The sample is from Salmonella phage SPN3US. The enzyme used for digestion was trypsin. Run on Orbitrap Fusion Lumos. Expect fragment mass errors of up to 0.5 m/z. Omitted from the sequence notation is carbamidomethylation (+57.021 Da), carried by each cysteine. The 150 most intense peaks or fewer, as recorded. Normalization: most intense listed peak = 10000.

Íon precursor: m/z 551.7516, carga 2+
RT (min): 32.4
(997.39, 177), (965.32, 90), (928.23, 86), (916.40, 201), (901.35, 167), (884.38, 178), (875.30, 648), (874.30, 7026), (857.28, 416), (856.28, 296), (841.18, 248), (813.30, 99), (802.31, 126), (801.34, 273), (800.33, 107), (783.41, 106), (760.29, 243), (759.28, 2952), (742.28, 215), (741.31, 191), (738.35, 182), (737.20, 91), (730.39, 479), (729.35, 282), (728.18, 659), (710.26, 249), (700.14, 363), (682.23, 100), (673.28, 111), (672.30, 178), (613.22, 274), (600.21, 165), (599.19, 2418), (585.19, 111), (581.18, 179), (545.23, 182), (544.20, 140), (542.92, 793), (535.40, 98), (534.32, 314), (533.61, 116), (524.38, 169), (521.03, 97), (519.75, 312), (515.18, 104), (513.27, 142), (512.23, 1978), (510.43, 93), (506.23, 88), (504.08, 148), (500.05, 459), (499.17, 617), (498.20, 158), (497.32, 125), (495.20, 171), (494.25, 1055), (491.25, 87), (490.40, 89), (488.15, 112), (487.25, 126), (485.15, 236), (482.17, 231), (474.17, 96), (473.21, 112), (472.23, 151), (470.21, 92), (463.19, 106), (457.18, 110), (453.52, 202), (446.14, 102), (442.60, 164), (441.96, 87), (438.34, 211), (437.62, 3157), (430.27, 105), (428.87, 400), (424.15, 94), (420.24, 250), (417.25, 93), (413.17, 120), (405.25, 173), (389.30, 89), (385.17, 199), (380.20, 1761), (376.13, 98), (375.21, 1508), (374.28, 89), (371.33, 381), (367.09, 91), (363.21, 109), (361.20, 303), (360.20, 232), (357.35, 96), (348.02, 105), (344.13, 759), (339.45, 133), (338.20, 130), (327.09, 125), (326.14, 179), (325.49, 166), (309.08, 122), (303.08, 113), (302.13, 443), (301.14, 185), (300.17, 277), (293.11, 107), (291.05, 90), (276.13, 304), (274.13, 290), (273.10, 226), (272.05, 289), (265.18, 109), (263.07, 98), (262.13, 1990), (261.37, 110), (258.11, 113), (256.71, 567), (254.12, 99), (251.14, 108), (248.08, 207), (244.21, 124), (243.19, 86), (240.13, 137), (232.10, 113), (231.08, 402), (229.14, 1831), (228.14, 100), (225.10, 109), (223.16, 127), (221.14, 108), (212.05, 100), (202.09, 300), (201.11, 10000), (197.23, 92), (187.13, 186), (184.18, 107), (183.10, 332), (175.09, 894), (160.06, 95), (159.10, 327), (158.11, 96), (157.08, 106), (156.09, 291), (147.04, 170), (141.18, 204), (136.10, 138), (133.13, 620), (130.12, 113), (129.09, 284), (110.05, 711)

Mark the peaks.
175.09 (y1) | 262.13 (y2) | 375.21 (y3) | 512.23 (y4) | 256.71 (y4²⁺) | 599.19 (y5) | 300.17 (y5²⁺) | 759.28 (y6) | 380.20 (y6²⁺) | 874.30 (y7) | 437.62 (y7²⁺) | 229.14 (b2) | 344.13 (b3) | 728.18 (b6) | 742.28 (y6-NH3) | 856.28 (y7-H2O) | 857.28 (y7-NH3) | 710.26 (b6-H2O) | 201.11 (a2) | 494.25 (y4-H2O or y8²⁺) | 110.05 (H immonium) | 376.13 (y3 13C) | 513.27 (y4 13C) | 600.21 (y5 13C) | 729.35 (b6 13C) | 760.29 (y6 13C) | 875.30 (y7 13C)

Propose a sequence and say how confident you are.
DIDCSHISR
Conf.: 99%

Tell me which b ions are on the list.
b2, b3 and b6.

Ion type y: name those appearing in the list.
y1, y2, y3, y4, y5, y6 and y7.

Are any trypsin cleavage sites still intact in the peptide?
Missed cleavages: none.